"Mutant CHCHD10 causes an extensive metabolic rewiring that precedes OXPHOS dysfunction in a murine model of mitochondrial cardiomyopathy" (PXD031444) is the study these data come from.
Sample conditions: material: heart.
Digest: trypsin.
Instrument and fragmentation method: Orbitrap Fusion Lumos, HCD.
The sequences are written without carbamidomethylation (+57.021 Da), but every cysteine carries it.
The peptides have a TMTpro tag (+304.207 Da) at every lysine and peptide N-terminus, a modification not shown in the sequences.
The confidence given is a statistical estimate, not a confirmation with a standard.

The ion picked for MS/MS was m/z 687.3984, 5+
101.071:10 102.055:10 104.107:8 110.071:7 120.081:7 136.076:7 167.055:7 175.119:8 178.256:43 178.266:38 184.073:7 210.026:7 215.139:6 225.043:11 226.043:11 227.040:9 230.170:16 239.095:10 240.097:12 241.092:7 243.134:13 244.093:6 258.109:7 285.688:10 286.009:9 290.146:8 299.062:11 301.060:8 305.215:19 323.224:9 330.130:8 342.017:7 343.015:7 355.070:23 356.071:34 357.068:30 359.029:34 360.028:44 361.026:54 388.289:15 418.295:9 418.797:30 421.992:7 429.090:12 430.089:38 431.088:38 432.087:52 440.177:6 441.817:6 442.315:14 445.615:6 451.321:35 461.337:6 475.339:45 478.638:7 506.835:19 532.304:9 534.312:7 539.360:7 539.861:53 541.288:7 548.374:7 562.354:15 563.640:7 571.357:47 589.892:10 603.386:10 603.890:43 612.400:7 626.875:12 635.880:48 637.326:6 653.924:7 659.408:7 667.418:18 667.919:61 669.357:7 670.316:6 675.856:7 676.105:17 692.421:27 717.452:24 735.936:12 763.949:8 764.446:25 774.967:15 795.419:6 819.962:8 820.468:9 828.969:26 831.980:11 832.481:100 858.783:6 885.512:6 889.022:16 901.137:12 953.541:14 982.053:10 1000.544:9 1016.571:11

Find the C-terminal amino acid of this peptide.
K = lysine.

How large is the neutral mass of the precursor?
By the relation M = (m/z − 1.00728) × 5, M is 3431.956 Da.

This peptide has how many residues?
19 residues in total.

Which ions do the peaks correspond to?
451.321 [y1+ +K], 442.315 [y2++ +K], 506.835 [y3++ +E], 571.357 [y4++ +Q[+0.9840]], 635.880 [y5++ +E], 692.421 [y6++ +L], 735.936 [y7++ +S], 764.446 [y8++ +G], 828.969 [y9++ +E], 885.512 [y10++ +L], 1000.544 [y12++ +DD], 418.797 [b2++ +VK], 475.339 [b3++ +L], 539.861 [b4++ +E], 603.890 [b5++ +Q], 667.919 [b6++ +Q], 717.452 [b7++ +V], 774.967 [b8++ +D], 832.481 [b9++ +D], 889.022 [b10++ +L], 953.541 [b11++ +E], 982.053 [b12++ +G], 562.354 [y4-H2O++], 626.875 [y5-H2O++], 819.962 [y9-H2O++], 659.408 [b6-NH3++], 1016.571 [b13-H2O++], 215.139 [int LE-CO], 240.097 [int EQ-H2O], 243.134 [int LE], 258.109 [int EQ], 330.130 [int VDD], 101.071 [immonium Q], 102.055 [immonium E], 305.215 [intact tag], 820.468 [y9-H2O++ isotope]

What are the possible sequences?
{"VKLEQQVDDLEGSLEQ[+0.9840]EKK": "near certain, 98%"}

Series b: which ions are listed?
b2, b3, b4, b5, b6, b7, b8, b9, b10, b11 and b12.